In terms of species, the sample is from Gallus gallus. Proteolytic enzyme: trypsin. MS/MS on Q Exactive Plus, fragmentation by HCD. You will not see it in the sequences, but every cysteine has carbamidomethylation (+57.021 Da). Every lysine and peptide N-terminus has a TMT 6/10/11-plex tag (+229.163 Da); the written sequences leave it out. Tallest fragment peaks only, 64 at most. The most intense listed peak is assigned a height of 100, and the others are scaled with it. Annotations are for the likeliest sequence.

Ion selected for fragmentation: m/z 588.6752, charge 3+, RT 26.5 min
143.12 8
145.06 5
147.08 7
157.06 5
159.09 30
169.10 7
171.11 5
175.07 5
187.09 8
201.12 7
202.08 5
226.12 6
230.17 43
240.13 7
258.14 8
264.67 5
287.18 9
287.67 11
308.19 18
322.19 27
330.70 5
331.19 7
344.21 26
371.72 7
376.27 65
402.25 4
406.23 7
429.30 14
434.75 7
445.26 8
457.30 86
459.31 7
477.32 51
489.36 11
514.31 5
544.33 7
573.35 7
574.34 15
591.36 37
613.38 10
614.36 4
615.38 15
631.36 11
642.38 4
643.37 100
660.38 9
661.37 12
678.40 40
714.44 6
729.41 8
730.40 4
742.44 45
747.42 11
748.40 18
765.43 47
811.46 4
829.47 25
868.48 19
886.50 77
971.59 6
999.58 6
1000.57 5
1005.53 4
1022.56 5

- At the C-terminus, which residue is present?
  Lysine, i.e. K.

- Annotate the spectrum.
  143.12 = internal GL-CO; 145.06 = internal SG; 147.08 = internal SS-CO; 157.06 = internal SS-H2O; 159.09 = Imm-W; 171.11 = internal GL; 175.07 = internal SS; 201.12 = internal LS; 202.08 = internal SN; 230.17 = tag ion; 240.13 = internal SGL-H2O; 258.14 = internal SGL; 287.18 = y3-H2O 2+; 287.67 = y3-NH3 2+; 330.70 = y4-H2O 2+; 331.19 = y4-NH3 2+; 344.21 = b1; 376.27 = y1; 429.30 = a2; 457.30 = b2; 459.31 = y2-H2O; 477.32 = y2; 573.35 = y3-H2O; 574.34 = y3-NH3; 591.36 = y3; 615.38 = a3; 643.37 = b3; 660.38 = y4-H2O; 661.37 = y4-NH3; 678.40 = y4; 714.44 = a4; 742.44 = b4; 747.42 = y5-H2O; 748.40 = y5-NH3; 765.43 = y5; 811.46 = b5-H2O; 829.47 = b5; 868.48 = b6-H2O; 886.50 = b6; 971.59 = a7; 999.58 = b7; 1005.53 = y8-NH3; 1022.56 = y8

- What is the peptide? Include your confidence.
  NLWVSGLSSNTK
Assignment confidence: confident, 99%
Other possibilities: none close

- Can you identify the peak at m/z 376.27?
  m/z 376.27 is assigned as y1, that is, the last residue (K), charge 1+.

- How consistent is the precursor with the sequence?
  Error in ppm: +3.1 (calculated m/z 588.6734).